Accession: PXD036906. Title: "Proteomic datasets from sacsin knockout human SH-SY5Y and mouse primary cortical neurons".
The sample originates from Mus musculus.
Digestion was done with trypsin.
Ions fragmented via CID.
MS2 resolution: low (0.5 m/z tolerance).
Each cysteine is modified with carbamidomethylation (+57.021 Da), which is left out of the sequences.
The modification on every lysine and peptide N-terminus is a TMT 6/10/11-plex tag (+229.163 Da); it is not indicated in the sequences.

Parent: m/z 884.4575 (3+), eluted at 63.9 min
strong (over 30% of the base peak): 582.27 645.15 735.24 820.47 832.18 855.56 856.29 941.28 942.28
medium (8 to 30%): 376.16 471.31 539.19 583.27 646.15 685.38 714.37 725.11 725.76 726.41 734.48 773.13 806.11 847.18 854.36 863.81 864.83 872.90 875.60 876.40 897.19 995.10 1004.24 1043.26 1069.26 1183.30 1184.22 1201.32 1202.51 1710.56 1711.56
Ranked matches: {"AAPLPAFSGCPAVNGAPAQPNTGTR": "90%"}
Molecular formula: C112[13C]4H184N33[15N]O35S
Theoretical neutral mass: 2650.3489 Da
Precursor error: +0.7 ppm
Neutral mass: 2650.351 Da
Fragment assignments:
- 471.31: y9(2+)
- 582.27: b4
- 583.27: b4 isotope
- 645.15: y6
- 646.15: y6 isotope
- 685.38: b12(2+)
- 725.76: y15(2+) or b13-H2O(2+)
- 735.24: b13(2+)
- 773.13: y7
- 806.11: y16(2+)
- 820.47: b15(2+)
- 856.29: b16(2+)
- 897.19: b7
- 941.28: y9
- 942.28: y9 isotope
- 1004.24: b19(2+)
- 1069.26: y11
- 1183.30: y12 or b10-H2O
- 1201.32: b10
- 1202.51: b10 isotope
- 1710.56: b16